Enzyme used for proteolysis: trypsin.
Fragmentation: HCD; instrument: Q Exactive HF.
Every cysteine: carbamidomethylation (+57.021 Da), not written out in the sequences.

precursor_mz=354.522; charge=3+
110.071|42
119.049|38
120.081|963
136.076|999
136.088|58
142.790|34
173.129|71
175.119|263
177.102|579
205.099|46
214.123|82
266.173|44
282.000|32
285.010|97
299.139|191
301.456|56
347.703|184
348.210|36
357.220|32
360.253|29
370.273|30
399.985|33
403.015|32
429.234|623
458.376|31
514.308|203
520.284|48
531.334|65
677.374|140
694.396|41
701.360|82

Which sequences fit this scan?
GFYYSLRR (confidence 0.99)

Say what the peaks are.
175.12 [y_1], 531.33 [y_4], 266.17 [y_4++], 694.40 [y_5], 347.70 [y_5++], 429.23 [y_6++], 205.10 [b_2], 514.31 [y_4-NH3], 677.37 [y_5-NH3], 177.10 [a_2], 520.28 [int. YSLR], 120.08 [Imm-F], 136.08 [Imm-Y]

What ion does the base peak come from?
m/z 136.076: Imm-Y, the immonium ion of tyrosine.

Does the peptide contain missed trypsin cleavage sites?
Yes, 1; the enzyme did not cut after R7.

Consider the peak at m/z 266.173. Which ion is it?
Ion: y_4++. m/z: 266.173. Corresponds to the last 4 residues (SLRR), charge 2+.

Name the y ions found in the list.
y1, y4, y5 and y6.